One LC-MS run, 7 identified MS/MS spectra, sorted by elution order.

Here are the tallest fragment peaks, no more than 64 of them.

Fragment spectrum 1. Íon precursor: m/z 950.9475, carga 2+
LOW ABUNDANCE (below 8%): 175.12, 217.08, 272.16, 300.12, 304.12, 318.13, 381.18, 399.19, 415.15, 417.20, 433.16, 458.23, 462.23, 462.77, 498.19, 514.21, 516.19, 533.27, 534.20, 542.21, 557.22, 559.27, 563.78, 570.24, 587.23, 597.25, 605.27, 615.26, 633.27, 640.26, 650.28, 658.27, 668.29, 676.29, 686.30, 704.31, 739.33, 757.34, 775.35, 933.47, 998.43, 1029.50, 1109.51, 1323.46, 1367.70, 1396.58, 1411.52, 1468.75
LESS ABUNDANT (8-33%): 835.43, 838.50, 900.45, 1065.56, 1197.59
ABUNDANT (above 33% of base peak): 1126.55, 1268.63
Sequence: TDSETVAAPEPAAQATGER (0.99)
Intensity explained: 75% | Bond coverage: 12 of 18
Annotation:
1126.55	y11
1268.63	y13
1197.59	y12
900.45	y9
615.26	b6-18
1367.70	y14
757.34	b8-18
686.30	b7-18
516.19	b5-18
415.15	b4-18
633.27	b6
775.35	b8
704.31	b7
534.20	b5
300.12	SET-18 internal
1468.75	y15
563.78	y11(2+)
533.27	y5
217.08	b2
304.12	b3
1029.50	y10
318.13	SET internal
433.16	b4
462.23	y4
175.12	y1
1109.51	y11-17
272.16	TVA internal
417.20	SETV internal

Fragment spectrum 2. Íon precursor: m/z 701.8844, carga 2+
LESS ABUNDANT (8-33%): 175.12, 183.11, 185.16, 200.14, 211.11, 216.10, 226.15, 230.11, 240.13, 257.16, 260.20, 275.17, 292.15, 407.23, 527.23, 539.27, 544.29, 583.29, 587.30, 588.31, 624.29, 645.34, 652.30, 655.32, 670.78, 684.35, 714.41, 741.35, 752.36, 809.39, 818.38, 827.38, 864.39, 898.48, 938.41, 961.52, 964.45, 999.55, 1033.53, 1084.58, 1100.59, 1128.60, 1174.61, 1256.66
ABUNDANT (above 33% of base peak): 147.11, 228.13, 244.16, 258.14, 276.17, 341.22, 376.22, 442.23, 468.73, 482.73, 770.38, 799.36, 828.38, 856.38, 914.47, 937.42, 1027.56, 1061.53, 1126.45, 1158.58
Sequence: INLYKPEHYPK at M+1 (0.85)
Intensity explained: 31% | Bond coverage: 8 of 10
Annotation:
244.16	y2
228.13	b2
770.38	y6
1158.58	b9
1061.53	y8
341.22	b3
147.11	y1
1174.61	y9
898.48	y7
655.32	y5-18
226.15	y2-18
752.36	y6-18
544.29	y4
407.23	y3
211.11	b2-17
200.14	a2

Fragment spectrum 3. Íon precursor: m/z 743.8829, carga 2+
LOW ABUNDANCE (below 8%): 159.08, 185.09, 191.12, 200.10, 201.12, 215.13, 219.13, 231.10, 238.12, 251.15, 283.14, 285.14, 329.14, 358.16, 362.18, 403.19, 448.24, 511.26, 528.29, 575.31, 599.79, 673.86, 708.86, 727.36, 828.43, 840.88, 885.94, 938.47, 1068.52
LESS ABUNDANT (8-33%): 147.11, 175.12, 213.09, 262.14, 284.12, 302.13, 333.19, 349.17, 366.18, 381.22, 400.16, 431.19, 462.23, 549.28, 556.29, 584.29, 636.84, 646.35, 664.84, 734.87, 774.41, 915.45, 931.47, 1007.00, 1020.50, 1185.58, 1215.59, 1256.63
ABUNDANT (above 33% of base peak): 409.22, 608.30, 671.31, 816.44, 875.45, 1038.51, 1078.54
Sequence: SAIHFDPGLTVSDK (0.99)
Intensity explained: 54% | Bond coverage: 10 of 13
Annotation:
816.44	y8
608.30	y11(2+)
1078.54	y10
671.31	b6
409.22	b4
931.47	y9
349.17	y3
664.84	y12(2+)
400.16	HFD internal
734.87	precursor-18(2+)
1215.59	y11
381.22	a4
147.11	y1
556.29	b5
213.09	DP internal
262.14	y2
549.28	y5
938.47	b9
528.29	a5
251.15	IH internal
185.09	DP-28 internal
285.14	HF internal
448.24	y4
511.26	b10-18(2+)
Likely also present: ETAFYTQALEGTR [z=2] - y1 175.12, b2 231.10, b3 302.13, y3 333.19, y4 462.23, y5 575.31, y6 646.35, y7 774.41, y8 875.45, y9 1038.51, y10 1185.58, y11 1256.63

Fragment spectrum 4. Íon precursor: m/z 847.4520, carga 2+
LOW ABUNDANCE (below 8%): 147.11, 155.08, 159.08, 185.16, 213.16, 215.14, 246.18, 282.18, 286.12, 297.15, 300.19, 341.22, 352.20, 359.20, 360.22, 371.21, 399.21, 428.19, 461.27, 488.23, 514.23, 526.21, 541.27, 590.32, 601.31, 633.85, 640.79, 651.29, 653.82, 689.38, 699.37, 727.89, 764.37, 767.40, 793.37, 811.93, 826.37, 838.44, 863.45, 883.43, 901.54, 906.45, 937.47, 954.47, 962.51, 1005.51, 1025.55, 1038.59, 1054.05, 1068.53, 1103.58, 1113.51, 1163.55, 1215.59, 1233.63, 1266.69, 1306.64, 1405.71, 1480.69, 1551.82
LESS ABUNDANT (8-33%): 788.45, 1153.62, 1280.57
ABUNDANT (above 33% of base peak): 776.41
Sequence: AAPGMLDHIVVETGGVK (0.99)
Intensity explained: 75% | Bond coverage: 15 of 16
Annotation:
776.41	y15(2+)
788.45	y8
1153.62	y11
1038.59	y10
767.40	y15-18(2+)
901.54	y9
514.23	PGMLD internal
1266.69	y12
689.38	y7
811.93	y16(2+)
461.27	y5
906.45	b9
147.11	y1
838.44	precursor-18(2+)
286.12	PGM internal
651.29	PGMLDH internal
699.37	y13(2+)
590.32	y6
1233.63	b12
1005.51	b10
1551.82	y15
793.37	b8
360.22	y4
727.89	y14(2+)
633.85	y12(2+)
155.08	PG internal
185.16	IV-28 internal
213.16	IV internal
246.18	y2
428.19	b5
541.27	b6
297.15	b4

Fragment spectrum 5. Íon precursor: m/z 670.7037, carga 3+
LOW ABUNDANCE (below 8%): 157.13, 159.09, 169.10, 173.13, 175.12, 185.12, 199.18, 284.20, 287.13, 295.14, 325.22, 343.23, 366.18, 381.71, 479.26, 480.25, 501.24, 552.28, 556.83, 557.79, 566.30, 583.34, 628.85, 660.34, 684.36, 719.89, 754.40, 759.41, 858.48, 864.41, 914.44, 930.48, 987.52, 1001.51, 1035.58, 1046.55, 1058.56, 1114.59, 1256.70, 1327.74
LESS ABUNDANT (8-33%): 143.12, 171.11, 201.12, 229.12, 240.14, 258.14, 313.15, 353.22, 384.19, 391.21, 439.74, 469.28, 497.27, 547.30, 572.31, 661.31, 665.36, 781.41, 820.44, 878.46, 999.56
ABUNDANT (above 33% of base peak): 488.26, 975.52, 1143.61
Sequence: AVSLPSQALPAPPPGHMAIR (0.99)
Intensity explained: 78% | Bond coverage: 12 of 19
Annotation:
1143.61	y11
488.26	y9(2+)
975.52	y9
384.19	PSQA internal
878.46	y8
439.74	y8(2+)
781.41	y7
240.14	b3-18
497.27	PSQAL internal
258.14	b3
820.44	y16(2+)
143.12	a2
171.11	b2
665.36	b7-18
572.31	y11(2+)
313.15	PSQ internal
201.12	SL internal
391.21	y7(2+)
353.22	b4-18
1256.70	y12
295.14	PSQ-18 internal
1046.55	y10
173.13	SL-28 internal
628.85	y12(2+)
175.12	y1
684.36	y6
287.13	SQA internal
169.10	PA internal
754.40	b8
1327.74	y13
1035.58	b11

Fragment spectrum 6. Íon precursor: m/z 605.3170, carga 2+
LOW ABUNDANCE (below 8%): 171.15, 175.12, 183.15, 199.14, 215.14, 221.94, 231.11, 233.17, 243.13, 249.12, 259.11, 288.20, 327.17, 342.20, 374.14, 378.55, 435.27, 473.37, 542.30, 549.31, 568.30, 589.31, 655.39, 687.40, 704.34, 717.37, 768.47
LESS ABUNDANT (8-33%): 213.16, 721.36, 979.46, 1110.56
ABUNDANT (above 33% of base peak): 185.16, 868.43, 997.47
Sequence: VLEFDGNFIR (0.99)
Intensity explained: 90% | Bond coverage: 8 of 9
Annotation:
997.47	y8
868.43	y7
185.16	a2
721.36	y6
213.16	b2
1110.56	y9
979.46	y8-18
342.20	b3
175.12	y1
215.14	LE-28 internal
243.13	LE internal
288.20	y2
435.27	y3
589.31	y5-17
549.31	y4
704.34	y6-17

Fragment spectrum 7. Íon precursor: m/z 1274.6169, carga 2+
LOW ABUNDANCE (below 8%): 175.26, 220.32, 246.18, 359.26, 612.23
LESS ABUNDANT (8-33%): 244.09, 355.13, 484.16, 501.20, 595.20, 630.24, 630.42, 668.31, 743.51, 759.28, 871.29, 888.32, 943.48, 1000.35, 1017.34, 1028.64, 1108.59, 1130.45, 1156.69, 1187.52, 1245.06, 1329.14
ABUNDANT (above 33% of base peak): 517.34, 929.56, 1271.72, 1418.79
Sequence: EENEQEEEIFDQVGEILGTLVK (0.99)
Intensity explained: 80% | Bond coverage: 13 of 21
Annotation:
1418.79	y13
929.56	y9
1271.72	y12
517.34	y5
630.42	y6
1028.64	y10
759.28	b6
1156.69	y11
630.24	b5
743.51	y7
1130.45	b9
244.09	EN internal
1000.35	b8-17
888.32	b7
871.29	b7-17
355.13	b3-18
484.16	b4-18
501.20	ENEQ internal
246.18	y2
359.26	y3
612.23	b5-18

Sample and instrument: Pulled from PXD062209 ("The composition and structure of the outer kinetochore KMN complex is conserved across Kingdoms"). Species sampled: Arabidopsis thaliana. Experimental condition: material: cell suspension culture; extract: GSrhino affinity purification, on-bead digest. Proteolysis: trypsin. These spectra were measured on Q Exactive.